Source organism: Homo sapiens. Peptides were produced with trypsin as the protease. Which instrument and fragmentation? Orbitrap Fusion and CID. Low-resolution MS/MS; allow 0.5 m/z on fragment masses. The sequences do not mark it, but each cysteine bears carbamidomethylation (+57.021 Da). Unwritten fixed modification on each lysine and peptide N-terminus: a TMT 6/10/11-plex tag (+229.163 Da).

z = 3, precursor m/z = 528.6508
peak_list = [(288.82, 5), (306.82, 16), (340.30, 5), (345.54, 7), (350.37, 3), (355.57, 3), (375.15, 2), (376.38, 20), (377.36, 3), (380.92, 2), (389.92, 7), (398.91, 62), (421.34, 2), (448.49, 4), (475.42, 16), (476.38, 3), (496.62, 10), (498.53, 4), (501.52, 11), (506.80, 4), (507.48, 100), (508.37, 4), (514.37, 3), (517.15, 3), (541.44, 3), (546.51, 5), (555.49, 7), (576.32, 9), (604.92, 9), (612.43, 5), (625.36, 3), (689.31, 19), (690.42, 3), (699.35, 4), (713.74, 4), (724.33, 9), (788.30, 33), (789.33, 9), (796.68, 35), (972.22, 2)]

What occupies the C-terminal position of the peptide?
Lysine, i.e. K.

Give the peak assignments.
mz,ion
376.38,y1 +K
475.42,y2 +V
612.43,y3 +H
306.82,y3++
699.35,y4 +S
350.37,y4++
796.68,y5 +P
398.91,y5++
576.32,b3 +M[+15.9949]AQ
689.31,b4 +L
788.30,b5 +V
555.49,b8++ +PSH
476.38,y2 isotope
690.42,b4 isotope
789.33,b5 isotope

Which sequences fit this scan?
M[+15.9949]AQLVPSHVK
Certainty: confident

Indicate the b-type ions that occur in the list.
b3, b4, b5 and b8.